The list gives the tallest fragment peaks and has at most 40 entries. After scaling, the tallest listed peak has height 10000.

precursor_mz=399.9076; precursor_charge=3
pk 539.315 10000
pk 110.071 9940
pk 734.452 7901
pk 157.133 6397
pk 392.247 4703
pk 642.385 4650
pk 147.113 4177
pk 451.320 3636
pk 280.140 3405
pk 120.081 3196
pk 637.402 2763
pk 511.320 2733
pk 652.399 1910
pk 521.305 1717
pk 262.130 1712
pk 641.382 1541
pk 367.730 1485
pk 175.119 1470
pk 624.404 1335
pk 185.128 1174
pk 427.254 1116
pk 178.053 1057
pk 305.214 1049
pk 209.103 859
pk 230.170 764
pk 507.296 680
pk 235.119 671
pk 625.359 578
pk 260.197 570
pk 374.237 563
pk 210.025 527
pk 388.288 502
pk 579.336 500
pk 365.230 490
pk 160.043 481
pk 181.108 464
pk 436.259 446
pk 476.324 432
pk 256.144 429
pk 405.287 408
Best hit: ALAAHPWK(tmtpro)
Chance of being right: 99%
Also possible: nothing close
Mods: a TMTpro tag on K8
Molecular formula: C51[13C]7H89N13[15N]2O12
Precursor mass error: +1.6 ppm
Explained intensity: 44%
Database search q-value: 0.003
Residues whose order the peaks leave open: A1-L2
Peak identities: 451.32: y1; 637.40: y2; 734.45: y3; 367.73: y3^2; 436.26: y4^2; 507.30: y6^2; 185.13: b2; 157.13: a2; 280.14: int(AAH); 110.07: immonium H; 305.21: intact tag

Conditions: Organisms in this study: Acyrthosiphon pisum and Mus musculus. The study introduces SDC-ACE, an enrichment method for S-palmitoylated peptides based on their co-precipitation with sodium deoxycholate under acidic conditions. It is applied to mouse brain, to six mouse tissues compared by TMTpro labelling, and to brains of diabetic db/db mice versus wild type. Sample conditions: material: tissue membrane protein fraction (pooled TMT mix of six tissues); tmt channels: kidney, heart, brain, liver, brown adipose tissue, white adipose tissue (2 replicates each), tissue mixture; extract: SDC-ACE enriched de-palmitoylated peptides; method: TMTpro labelling, high pH RP fractionation, Orbitrap Exploris 480, HCD; fraction: high pH fraction 05. Enzyme used for proteolysis: trypsin. Fragmentation was carried out by HCD.